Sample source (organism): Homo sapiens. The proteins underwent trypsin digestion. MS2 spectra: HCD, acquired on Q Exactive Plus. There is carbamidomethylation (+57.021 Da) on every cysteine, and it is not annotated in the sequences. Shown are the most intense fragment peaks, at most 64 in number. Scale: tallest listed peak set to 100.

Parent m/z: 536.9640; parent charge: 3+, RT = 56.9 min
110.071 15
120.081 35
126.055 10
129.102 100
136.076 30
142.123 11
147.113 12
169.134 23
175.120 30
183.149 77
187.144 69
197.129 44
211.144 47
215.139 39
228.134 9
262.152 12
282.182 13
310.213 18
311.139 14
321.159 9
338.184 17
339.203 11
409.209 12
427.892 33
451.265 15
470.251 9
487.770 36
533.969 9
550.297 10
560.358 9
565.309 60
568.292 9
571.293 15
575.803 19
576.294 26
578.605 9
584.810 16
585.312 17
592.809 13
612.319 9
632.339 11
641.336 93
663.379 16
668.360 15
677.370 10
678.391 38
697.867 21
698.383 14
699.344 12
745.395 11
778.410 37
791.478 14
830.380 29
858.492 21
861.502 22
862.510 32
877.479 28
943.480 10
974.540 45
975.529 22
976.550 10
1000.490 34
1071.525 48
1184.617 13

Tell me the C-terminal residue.
Lysine [K].

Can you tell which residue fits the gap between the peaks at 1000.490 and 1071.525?
They sit 71.035 apart, and that matches alanine (A) (residue mass 71.037).

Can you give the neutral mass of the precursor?
1607.870 Da = 3 × (m/z − 1.00728).

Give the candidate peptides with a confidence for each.
#1 LTLPLAGIMQHDATK, probability 0.99

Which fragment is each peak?
immonium H at 110.071, y1-H2O at 129.102, y1 at 147.113, a2 at 187.144, b2-H2O at 197.129, b2 at 215.139, int. PLA at 282.182, b3-H2O at 310.213, int. PLAG at 339.203, y12+++ at 427.892, y5 at 571.293, y11++ at 592.809, y12-H2O++ at 632.339, y12++ at 641.336, y6 at 699.344, y7 at 830.380, y8 at 943.480, y9 at 1000.490, y10 at 1071.525, y11 at 1184.617